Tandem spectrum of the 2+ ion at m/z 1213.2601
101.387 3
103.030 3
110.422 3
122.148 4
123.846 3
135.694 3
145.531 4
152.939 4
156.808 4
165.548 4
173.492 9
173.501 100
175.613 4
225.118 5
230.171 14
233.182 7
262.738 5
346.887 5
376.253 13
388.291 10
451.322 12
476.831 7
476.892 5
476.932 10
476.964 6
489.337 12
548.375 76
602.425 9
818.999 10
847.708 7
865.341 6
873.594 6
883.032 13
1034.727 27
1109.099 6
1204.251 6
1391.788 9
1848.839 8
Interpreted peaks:
376.253 → b1
451.322 → y1
489.337 → b2
548.375 → y2
602.425 → b3
818.999 → b9(2+)
883.032 → b10(2+)
1034.727 → b4
1204.251 → prec-H2O(2+)
1391.788 → y9
Match: (tmtpro)-AIIK(tmtpro)PQYVDQIPK(tmtpro)
Chance of being right: 99%
Mods: a TMTpro tag on the N-terminus, a TMTpro tag on K4 and a TMTpro tag on K13
Chemical formula: C95[13C]21H192N20[15N]6O28
Calculated mass: 2424.4926 Da
Share of listed intensity explained: 42%
Bond coverage: 8 of 12
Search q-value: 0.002
Species: Mus musculus

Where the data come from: Biological source: Mus musculus. Cleavage enzyme: trypsin. MS instrument: Orbitrap Fusion | fragmentation: HCD.